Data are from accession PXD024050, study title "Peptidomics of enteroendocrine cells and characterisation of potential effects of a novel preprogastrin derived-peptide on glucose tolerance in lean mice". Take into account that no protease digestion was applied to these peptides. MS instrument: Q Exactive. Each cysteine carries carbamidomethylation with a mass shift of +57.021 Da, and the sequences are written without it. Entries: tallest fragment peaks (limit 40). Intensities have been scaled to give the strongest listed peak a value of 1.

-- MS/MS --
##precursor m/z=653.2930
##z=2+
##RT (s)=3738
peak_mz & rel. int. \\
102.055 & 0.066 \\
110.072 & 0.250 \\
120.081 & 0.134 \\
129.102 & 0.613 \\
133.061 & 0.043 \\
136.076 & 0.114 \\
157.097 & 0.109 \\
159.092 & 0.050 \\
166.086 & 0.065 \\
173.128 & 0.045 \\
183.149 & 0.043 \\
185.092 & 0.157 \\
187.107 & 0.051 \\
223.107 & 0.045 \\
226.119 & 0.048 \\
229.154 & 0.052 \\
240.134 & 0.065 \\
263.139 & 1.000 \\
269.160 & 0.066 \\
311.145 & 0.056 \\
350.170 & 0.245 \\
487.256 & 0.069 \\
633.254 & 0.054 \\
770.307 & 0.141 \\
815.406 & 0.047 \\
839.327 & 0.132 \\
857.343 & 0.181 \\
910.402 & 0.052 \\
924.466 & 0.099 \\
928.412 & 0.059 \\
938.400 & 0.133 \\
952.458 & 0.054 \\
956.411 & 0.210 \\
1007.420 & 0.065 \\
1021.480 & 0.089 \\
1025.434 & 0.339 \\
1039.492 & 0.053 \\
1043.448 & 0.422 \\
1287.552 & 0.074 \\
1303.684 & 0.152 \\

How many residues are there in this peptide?
Residue count: 11.

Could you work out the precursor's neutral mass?
(m/z − 1.00728) × 2 = 1304.571 Da.

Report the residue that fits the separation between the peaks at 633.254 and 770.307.
The gap is 137.053, which matches histidine (H), residue mass 137.059.

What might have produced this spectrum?
* KEEMDHSVSPF - confident

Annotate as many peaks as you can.
102.055 is immonium E | 110.072 is immonium H | 120.081 is immonium F | 157.097 is internal SP-CO | 166.086 is y1 | 185.092 is internal SP | 187.107 is internal SV | 240.134 is b2-H2O | 263.139 is y2 | 350.170 is y3 | 633.254 is b5 | 770.307 is b6 | 839.327 is b7-H2O | 857.343 is b7 | 928.412 is a8 | 938.400 is b8-H2O | 956.411 is b8 | 1025.434 is b9-H2O | 1043.448 is b9

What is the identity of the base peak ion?
The ion y2 accounts for m/z 263.139: the last 2 residues (PF), charge 1+.

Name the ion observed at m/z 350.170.
m/z 350.170 is due to y3, that is, the last 3 residues (SPF), charge 1+.